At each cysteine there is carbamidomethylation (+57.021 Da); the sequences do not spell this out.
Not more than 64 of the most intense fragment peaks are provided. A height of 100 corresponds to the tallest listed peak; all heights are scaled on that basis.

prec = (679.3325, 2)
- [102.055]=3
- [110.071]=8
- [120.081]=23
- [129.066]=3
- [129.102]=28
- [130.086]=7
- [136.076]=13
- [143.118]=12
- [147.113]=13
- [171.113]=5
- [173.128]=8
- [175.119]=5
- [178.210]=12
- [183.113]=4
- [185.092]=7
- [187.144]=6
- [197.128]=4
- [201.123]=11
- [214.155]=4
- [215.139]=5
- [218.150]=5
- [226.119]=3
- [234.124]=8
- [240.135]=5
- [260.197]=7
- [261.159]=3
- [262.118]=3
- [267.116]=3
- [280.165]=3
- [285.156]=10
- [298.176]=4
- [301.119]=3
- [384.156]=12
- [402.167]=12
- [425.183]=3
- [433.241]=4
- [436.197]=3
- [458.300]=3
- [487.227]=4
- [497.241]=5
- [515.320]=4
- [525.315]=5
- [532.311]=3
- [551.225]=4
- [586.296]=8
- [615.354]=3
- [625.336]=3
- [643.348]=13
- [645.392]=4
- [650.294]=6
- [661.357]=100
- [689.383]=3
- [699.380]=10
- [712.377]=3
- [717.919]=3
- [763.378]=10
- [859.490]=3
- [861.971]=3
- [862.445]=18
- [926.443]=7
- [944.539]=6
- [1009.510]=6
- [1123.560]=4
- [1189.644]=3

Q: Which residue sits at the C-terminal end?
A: R, arginine.

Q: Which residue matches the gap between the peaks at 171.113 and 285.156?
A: The match is asparagine (N): gap 114.043, residue mass 114.043.

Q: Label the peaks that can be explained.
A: y1 = 175.119 | y3 = 436.197 | y4 = 551.225 | y5 = 650.294 | y6 = 763.378 | y7 = 926.443 | b2 = 171.113 | b3 = 285.156 | y4-CH4SO = 487.227 | y5-CH4SO = 586.296 | y6-CH4SO = 699.380 | y7-CH4SO = 862.445 | y8-CH4SO = 1009.510 | y9-CH4SO = 1123.560 | a2 = 143.118 | immonium F = 120.081 | immonium Y = 136.076

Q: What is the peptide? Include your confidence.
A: GINFYLVDNM(+15.99)R 99%